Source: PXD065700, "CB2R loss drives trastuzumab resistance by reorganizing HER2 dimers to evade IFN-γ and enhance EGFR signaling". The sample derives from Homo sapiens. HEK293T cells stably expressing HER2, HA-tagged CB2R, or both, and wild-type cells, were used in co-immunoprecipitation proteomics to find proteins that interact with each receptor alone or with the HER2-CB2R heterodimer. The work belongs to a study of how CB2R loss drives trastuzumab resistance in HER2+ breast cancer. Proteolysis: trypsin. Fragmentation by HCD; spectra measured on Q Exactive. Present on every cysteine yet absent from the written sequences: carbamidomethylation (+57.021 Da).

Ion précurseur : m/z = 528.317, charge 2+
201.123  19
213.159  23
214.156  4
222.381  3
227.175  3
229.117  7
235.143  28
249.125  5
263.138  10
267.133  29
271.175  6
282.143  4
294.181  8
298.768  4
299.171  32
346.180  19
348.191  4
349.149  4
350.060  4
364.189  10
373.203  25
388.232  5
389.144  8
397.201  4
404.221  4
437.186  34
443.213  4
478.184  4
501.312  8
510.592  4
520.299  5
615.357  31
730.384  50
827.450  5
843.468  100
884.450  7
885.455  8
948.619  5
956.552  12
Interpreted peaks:
y3 +NVR	388.23
y4 +L	501.31
y5 +N	615.36
y6 +D	730.38
y7 +L	843.47
y8 +L	956.55
b2 +VL	213.16
LD-CO internal	201.12
LL internal	227.18
LD internal	229.12
Ranked matches: {"VLLDNLNVR": "99%"}
Modifications: none
Elemental formula: C46H82N14O14
Calculated mass: 1054.6135 Da
Share of listed intensity explained: 47%
Bond coverage: 6 of 8
Protein: Dolichyl-diphosphooligosaccharide--protein glycosyltransferase 48 kDa subunit (DDOST, P39656)
Taxon: Homo sapiens
Residues the ladder does not order: N7-R9